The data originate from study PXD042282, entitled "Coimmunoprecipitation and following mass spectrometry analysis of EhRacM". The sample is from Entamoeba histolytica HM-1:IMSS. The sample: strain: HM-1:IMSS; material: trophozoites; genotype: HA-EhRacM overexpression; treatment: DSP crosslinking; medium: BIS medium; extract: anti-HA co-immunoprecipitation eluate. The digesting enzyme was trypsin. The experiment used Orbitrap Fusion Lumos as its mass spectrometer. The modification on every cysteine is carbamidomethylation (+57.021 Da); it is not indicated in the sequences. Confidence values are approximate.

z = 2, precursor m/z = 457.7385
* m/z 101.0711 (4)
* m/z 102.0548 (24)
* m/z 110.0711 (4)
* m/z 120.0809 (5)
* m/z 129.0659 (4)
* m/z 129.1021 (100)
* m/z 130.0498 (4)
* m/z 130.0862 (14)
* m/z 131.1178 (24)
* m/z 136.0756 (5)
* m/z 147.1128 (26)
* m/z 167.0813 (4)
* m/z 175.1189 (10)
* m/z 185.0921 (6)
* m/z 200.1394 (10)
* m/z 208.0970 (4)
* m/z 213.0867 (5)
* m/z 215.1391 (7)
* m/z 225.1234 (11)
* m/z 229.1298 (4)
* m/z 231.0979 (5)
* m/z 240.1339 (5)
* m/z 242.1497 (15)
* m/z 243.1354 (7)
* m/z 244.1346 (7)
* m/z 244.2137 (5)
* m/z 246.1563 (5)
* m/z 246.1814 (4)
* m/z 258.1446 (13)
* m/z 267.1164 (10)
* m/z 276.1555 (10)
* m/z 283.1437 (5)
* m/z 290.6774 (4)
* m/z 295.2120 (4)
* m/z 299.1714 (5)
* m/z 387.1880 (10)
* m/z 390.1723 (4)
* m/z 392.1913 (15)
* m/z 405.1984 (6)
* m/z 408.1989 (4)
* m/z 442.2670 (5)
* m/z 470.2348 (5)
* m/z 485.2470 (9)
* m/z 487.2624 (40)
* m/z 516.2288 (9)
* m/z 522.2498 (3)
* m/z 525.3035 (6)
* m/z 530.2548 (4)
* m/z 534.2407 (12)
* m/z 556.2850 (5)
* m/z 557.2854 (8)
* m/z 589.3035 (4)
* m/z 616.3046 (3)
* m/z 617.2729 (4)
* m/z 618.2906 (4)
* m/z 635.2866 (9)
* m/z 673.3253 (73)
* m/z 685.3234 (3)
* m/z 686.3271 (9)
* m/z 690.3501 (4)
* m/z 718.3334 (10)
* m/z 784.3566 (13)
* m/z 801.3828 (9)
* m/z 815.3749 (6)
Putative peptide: LQGEPTNR
Reliability: very strong
PTMs: none; Calculated mass: 913.4617 Da; Matched intensity: 35%; Source protein: Papain family cysteine protease domain containing protein (EHI_050800, C4LTV0); Neutral mass: 913.462 Da; Residues the ladder does not order: P5-N7
Fragment annotation: {"Imm-Q": 101.07, "Imm-E": 102.05, "y(1)": 175.12, "b(2)-NH3": 225.12, "b(2)": 242.15, "y(4)(2+)": 244.13, "b(3)": 299.17, "y(7)-H2O(2+)": 392.19, "y(4)-NH3": 470.23, "y(4)": 487.26, "y(5)": 616.30, "y(6)": 673.33, "y(7)-NH3": 784.36, "y(7)": 801.38}